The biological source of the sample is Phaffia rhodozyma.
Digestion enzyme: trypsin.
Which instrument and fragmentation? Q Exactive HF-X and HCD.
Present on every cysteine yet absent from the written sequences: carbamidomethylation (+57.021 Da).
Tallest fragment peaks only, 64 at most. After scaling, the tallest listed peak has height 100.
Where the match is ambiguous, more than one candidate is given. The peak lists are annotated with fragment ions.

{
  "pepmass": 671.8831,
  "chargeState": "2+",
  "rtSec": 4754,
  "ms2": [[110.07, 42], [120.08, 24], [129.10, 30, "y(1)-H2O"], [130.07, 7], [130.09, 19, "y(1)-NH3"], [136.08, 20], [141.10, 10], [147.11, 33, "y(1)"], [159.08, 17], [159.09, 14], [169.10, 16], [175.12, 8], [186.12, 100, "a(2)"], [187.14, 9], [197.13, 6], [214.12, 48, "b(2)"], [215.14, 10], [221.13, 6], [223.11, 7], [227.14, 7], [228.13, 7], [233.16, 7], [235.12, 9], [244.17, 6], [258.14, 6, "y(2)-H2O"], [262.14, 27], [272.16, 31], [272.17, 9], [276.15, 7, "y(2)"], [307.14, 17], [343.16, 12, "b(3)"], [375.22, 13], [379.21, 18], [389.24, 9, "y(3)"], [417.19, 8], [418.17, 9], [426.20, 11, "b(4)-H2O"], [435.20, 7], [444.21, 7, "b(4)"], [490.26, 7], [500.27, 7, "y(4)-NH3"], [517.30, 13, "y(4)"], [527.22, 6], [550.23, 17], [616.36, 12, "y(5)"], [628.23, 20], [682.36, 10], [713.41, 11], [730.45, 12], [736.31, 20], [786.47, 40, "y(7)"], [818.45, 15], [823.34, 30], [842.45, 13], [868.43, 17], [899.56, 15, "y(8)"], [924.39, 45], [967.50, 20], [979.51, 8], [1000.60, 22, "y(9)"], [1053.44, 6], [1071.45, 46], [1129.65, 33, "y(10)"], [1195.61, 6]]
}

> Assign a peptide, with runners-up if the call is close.
  NVETLGLVQIEK, 99%
Likely interfering peptide: TGIFTSWDQCK (2+), giving b(2) 159.08, b(3) 272.16, y(2) 307.14, y(3) 435.20, y(4) 550.23, y(5) 736.31, y(6) 823.34, y(7) 924.39, y(8) 1071.45